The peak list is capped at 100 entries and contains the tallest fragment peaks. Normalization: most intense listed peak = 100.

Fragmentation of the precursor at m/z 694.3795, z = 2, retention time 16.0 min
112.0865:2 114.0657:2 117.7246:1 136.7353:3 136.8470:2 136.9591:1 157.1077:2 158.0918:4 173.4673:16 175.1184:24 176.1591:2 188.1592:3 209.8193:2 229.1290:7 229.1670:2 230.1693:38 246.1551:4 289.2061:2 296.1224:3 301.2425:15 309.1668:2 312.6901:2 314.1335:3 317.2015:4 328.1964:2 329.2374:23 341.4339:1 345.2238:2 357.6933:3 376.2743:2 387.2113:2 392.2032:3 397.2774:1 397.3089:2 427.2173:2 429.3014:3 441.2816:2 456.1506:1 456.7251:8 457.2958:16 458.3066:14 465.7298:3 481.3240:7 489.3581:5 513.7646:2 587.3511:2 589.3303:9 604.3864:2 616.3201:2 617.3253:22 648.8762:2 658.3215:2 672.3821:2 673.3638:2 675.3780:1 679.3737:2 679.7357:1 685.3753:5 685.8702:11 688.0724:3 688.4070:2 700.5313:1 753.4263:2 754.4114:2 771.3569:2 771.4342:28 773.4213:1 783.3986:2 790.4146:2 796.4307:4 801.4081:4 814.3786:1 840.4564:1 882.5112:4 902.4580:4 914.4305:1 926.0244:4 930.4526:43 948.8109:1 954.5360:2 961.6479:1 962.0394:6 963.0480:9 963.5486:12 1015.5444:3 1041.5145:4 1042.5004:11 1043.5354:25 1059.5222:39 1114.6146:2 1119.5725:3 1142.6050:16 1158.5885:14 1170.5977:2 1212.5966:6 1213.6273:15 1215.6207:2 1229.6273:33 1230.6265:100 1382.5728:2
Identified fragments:
- 112.0865: Imm-R-NH3
- 157.1077: y(1)-H2O
- 158.0918: y(1)-NH3
- 175.1184: y(1)
- 229.1290: y(2)-NH3
- 230.1693: intact tag
- 246.1551: y(2)
- 296.1224: internal PSE-H2O
- 301.2425: a(1)
- 314.1335: internal PSE
- 328.1964: y(3)-NH3
- 329.2374: b(1)
- 345.2238: y(3)
- 427.2173: internal PSEL
- 429.3014: a(2)
- 441.2816: y(4)-NH3
- 457.2958: b(2)
- 458.3066: y(4)
- 587.3511: y(5)
- 589.3303: a(3)
- 617.3253: b(3)
- 685.3753: prec-H2O(2+)
- 685.8702: prec-NH3(2+)
- 753.4263: y(7)-H2O
- 754.4114: y(7)-NH3
- 771.4342: y(7)
- 783.3986: b(5)-H2O
- 801.4081: b(5)
- 902.4580: a(6)
- 914.4305: y(8)-NH3
- 930.4526: b(6)
- 1015.5444: a(7)
- 1041.5145: y(9)-H2O
- 1042.5004: y(9)-NH3
- 1043.5354: b(7)
- 1059.5222: y(9)
- 1114.6146: a(8)
- 1142.6050: b(8)
ID: [TMT6plex]-VQC[Carbamidomethyl]PSELVAR
Certainty: 99%
Modified residues: a TMT 6/10/11-plex tag on the N-terminus and carbamidomethylation on C3; Calculated mass: 1386.7492 Da; Precursor mass error: -3.4 ppm; Bonds covered: 8 of 9; Protein: Cellulase (CTHT_0045500, G0S9D9); Order not fixed by the main ion series: P4-S5

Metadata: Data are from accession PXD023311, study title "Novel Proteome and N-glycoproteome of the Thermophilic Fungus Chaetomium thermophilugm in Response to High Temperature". Source organism: Thermochaetoides thermophila. Conditions of this sample: strain: CGMCC 3.17990; material: mycelium; medium: CCM medium; time: 3 days growth; temperature: 30, 50 and 55 °C mixed in one TMT set; fraction: 4. Proteolysis was carried out with trypsin. Instrument = Q Exactive Plus; fragmentation = HCD.